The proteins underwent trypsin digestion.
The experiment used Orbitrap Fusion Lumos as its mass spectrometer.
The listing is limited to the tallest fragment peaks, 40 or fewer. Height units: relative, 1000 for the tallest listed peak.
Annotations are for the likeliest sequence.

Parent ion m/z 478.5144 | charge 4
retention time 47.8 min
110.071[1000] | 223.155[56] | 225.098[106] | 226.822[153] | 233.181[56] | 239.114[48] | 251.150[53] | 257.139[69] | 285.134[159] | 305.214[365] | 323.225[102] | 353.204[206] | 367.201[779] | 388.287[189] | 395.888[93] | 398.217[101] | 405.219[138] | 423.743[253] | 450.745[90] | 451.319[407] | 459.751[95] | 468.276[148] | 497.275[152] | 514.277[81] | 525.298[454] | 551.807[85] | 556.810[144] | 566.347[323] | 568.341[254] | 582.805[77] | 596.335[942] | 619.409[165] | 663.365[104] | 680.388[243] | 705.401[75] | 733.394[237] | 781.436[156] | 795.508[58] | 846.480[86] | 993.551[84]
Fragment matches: imm H at 110.07; int HI-CO at 223.16; int HT at 239.11; int HI at 251.15; int FH-CO at 257.14; int FH at 285.13; whole tag at 305.21; b4++ at 367.20; int HIF at 398.22; b5++ at 423.74; y5-H2O++ at 450.75; y1 at 451.32; y5++ at 459.75; b1 at 468.28; b6++ at 497.28; b2 at 525.30; y2 at 566.35; a3 at 568.34; b3 at 596.34; y3-NH3 at 663.37; y3 at 680.39; a4 at 705.40; b4 at 733.39; y4 at 781.44; b5 at 846.48; b6 at 993.55
Peptide call: (+304.21)-YGAHIFHTNDK(+304.21)
Chance of being right: 0.99
Lower-ranked matches: nothing close
Calculated mass: 1910.0296 Da; Intensity explained: 80%; Backbone bonds with an ion: 10 of 10; Measured neutral mass: 1910.028 Da